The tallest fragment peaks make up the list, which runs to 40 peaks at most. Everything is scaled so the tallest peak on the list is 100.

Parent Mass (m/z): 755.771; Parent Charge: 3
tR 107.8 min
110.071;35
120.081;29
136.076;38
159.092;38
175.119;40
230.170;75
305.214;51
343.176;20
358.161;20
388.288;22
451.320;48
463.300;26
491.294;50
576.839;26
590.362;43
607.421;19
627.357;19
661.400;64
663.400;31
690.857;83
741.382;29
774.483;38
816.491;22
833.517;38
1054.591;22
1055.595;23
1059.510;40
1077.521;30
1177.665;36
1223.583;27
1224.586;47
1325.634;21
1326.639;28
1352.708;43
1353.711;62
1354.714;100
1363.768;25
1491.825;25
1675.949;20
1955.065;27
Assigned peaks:
175.12 → y(1) +R
607.42 → y(2) +K[TMTpro]
833.52 → y(4) +PE
1177.67 → y(7) +SAW
1363.77 → y(9) +SV
1491.83 → y(10) +Q
1675.95 → y(12) +AI
491.29 → b(1) +[TMTpro]-W
590.36 → b(2) +V
661.40 → b(3) +A
774.48 → b(4) +I
816.49 → y(4)-NH3
463.30 → a(1)
159.09 → immonium W
305.21 → cleaved tag
First choice: [TMTpro]-WVAIQSVSAWPEK[TMTpro]R [confident]
Elemental formula: C93[13C]14H167N23[15N]4O26
Theoretical neutral mass: 2264.2927 Da
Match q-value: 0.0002
Species: Homo sapiens
Precursor neutral mass: 2264.291 Da
Order not shown by the fragments: S6-V7, S8-W10, P11-E12

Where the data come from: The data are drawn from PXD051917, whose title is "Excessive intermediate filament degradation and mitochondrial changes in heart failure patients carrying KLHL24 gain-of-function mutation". The sample under study is from Homo sapiens. Enzyme used for proteolysis: trypsin. Fragmentation: HCD; instrument: Orbitrap Exploris 480.